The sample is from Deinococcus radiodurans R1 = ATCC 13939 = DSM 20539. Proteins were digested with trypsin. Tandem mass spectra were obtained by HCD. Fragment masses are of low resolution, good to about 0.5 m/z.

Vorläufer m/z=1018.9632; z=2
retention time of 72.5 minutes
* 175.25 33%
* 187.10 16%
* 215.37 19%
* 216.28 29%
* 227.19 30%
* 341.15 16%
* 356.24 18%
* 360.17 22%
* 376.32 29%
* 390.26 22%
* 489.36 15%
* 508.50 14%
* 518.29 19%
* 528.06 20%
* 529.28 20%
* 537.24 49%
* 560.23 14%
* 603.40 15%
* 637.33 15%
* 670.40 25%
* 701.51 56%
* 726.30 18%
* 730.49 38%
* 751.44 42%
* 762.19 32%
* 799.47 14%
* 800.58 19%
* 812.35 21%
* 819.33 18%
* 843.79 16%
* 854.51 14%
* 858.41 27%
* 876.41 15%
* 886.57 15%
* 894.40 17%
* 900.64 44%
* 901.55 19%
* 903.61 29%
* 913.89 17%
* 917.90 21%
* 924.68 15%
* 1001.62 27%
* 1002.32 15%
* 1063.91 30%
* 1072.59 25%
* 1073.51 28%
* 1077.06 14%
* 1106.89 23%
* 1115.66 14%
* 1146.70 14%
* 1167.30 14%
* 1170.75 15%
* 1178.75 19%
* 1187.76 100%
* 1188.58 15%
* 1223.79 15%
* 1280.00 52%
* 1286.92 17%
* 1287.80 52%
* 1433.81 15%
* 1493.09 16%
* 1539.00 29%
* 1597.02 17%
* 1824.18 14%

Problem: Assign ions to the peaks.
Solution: 175.25 = y1; 187.10 = a2; 215.37 = b2; 528.06 = y10-H2O^2; 701.51 = y6; 751.44 = b6; 886.57 = y8; 1001.62 = y9; 1072.59 = y10; 1187.76 = y11; 1188.58 = y11 iso1; 1286.92 = y12; 1433.81 = y13 or b13; 1597.02 = y14

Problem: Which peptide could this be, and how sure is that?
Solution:
#1 LTPEYFVDADGQPNEGER (very strong)

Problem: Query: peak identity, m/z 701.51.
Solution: m/z 701.51 represents y6, namely the last 6 residues (PNEGER), charge 1+.

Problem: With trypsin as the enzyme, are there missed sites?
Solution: Missed sites: 0.

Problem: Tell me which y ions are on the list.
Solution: y1, y6, y8, y9, y10, y11, y12 and y14.